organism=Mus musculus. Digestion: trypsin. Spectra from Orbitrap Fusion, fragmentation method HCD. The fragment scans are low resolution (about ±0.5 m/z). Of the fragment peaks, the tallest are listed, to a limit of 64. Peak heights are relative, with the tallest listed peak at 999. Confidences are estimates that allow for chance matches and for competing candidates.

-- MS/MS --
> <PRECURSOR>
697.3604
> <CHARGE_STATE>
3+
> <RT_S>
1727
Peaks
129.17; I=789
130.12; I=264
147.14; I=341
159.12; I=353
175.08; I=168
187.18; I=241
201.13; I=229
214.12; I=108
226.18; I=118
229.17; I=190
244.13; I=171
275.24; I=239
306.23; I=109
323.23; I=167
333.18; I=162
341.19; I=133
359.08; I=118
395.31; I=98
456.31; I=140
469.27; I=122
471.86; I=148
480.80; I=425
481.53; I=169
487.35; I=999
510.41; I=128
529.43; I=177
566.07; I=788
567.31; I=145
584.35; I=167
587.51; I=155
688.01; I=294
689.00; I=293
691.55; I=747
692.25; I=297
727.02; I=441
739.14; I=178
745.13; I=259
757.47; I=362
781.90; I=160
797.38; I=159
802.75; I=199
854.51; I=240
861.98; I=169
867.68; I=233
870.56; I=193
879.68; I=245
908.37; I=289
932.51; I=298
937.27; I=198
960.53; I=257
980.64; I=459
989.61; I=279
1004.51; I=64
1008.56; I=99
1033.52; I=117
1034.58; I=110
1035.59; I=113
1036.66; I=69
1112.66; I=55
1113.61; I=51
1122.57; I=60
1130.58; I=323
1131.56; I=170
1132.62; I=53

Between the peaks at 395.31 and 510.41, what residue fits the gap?
The separation is 115.10, consistent with aspartate (D) at residue mass 115.03.

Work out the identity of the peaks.
147.14 (y1), 333.18 (y2), 932.51 (y8), 1033.52 (y9), 1130.58 (y10), 566.07 (y10²⁺), 727.02 (y13²⁺), 395.31 (b4), 510.41 (b5), 960.53 (b9), 480.80 (b9²⁺), 745.13 (b14²⁺), 879.68 (b17²⁺), 129.17 (y1-H2O), 584.35 (y5-H2O), 1112.66 (y10-H2O), 757.47 (b7-H2O), 471.86 (b9-H2O²⁺), 870.56 (b17-H2O²⁺), 529.43 (b10²⁺ or b15³⁺), 691.55 (p-H2O³⁺), 159.12 (immonium W), 1131.56 (y10 isotope)

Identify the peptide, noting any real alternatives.
(-17.03)-QGLLDKHGKPTDNTPATWK, probability 0.99

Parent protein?
H/ACA ribonucleoprotein complex subunit DKC1 (Dkc1, Q9ESX5), residues 395 to 413.